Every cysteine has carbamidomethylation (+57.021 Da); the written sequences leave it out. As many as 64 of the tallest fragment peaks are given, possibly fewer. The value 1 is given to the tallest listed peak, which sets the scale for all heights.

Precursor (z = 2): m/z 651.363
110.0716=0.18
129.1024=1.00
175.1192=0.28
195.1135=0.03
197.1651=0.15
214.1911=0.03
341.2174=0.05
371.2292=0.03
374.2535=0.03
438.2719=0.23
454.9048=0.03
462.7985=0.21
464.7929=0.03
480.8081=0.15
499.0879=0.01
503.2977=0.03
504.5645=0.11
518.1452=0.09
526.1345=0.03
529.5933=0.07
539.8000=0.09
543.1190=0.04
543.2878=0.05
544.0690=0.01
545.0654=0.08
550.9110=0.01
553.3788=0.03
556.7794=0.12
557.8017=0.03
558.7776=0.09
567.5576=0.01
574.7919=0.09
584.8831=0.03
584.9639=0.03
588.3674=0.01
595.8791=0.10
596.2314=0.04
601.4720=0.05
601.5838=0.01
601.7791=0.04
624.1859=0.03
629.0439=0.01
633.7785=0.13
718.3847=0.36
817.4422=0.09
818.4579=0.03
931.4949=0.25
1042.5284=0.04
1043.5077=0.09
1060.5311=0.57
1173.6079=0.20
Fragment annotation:
175.1192 y1
374.2535 y3
503.2977 y4
718.3847 y6
817.4422 y7
931.4949 y8
1060.5311 y9
1173.6079 y10
371.2292 b3
1042.5284 y9-18
1043.5077 y9-17
214.1911 a2
Likeliest peptide: KIENVSQEAKR
Match probability: 99%
Molecular formula: C54H96N18O19
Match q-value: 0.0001
Neutral mass: 1300.711 Da
Stretches of unproven order: S6-Q7, A9-K10

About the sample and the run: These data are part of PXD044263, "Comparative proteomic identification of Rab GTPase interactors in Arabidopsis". Origin (species): Arabidopsis thaliana. Liquid-grown seedling roots treated with NAA; DTSSP crosslinking, microsome solubilisation in CHAPS, anti-GFP magnetic bead co-IP; short SDS-PAGE, in-gel trypsin digestion; C18 nanoLC 60 min gradient, Q Exactive HF, top-12 HCD. Sample details: strain: Col-0; material: roots; treatment: naphthyl acetic acid; dose: 5 µM; time: 3 days after treatment (17 days growth); medium: 0.3x Murashige and Skoog, 1% sucrose, liquid; extract: anti-GFP co-immunoprecipitation of crosslinked microsomes. Peptides were produced with trypsin as the protease.